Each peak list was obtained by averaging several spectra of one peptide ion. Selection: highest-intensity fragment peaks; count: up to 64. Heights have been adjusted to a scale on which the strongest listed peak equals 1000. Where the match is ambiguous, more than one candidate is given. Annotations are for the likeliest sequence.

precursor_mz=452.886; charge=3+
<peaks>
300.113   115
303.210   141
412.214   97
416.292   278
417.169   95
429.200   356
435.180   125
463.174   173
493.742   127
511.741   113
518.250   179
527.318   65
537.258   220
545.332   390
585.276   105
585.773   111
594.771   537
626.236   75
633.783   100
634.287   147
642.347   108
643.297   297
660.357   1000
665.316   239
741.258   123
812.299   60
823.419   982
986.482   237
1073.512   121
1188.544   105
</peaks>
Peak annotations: 303.210 is y_2 +KR; 416.292 is y_3 +L; 545.332 is y_4 +E; 660.357 is y_5 +D; 823.419 is y_6 +Y; 412.214 is y_6^2; 986.482 is y_7 +Y; 493.742 is y_7^2; 1073.512 is y_8 +S; 537.258 is y_8^2; 1188.544 is y_9 +D; 594.771 is y_9^2; 643.297 is y_10^2 +P; 429.200 is y_10^3; 812.299 is b_7; 527.318 is y_4-18; 642.347 is y_5-18; 634.287 is y_10-18^2; 300.113 is PDS internal; 463.174 is PDSY internal; 626.236 is PDSYY internal; 741.258 is PDSYYD internal
Putative peptide: APDSYYDELKR
Certainty: 99%
Modified residues: none
Molecular formula: C60H89N15O21
Residues whose order the peaks leave open: K10-R11

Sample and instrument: Sample species: Zea mays. The method of fragmentation was CID.